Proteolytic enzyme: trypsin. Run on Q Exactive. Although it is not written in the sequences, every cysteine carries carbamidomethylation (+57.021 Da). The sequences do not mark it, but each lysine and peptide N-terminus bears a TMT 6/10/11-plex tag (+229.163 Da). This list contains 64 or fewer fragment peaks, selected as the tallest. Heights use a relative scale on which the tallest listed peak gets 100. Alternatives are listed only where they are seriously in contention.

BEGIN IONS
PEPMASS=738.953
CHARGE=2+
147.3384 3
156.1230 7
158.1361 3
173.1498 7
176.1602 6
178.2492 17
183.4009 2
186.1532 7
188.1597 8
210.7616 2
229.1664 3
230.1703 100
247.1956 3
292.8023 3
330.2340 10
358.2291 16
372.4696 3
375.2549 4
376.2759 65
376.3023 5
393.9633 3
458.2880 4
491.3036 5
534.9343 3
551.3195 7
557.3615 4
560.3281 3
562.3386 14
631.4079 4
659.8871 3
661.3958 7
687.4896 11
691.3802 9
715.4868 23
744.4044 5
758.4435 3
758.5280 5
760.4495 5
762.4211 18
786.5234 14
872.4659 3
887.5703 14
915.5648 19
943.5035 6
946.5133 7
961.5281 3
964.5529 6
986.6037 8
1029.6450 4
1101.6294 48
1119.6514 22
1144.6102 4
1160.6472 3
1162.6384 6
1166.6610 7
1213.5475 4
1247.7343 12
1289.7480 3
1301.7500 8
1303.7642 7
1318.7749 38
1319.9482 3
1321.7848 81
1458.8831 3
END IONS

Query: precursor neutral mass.
1475.891 Da = 2 × (m/z − 1.00728).

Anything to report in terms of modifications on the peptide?
No.

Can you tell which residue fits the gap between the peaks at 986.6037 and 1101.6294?
The residue matching the gap of 115.0257 is aspartate (D), residue mass 115.0269.

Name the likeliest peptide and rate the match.
QKAEADK, 0.99

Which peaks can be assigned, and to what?
- 230.1703: tag ion
- 376.2759: y1
- 1101.6294: b6
- 715.4868: b2
- 915.5648: b4
- 762.4211: y5
- 358.2291: b1
- 786.5234: b3
- 562.3386: y3
- 887.5703: a4
- 687.4896: a2
- 330.2340: a1
- 691.3802: y4
- 986.6037: b5
- 551.3195: b6^2
- 758.5280: a3
- 744.4044: y5-H2O
- 491.3036: y2
- 458.2880: b4^2

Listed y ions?
y1, y2, y3, y4 and y5.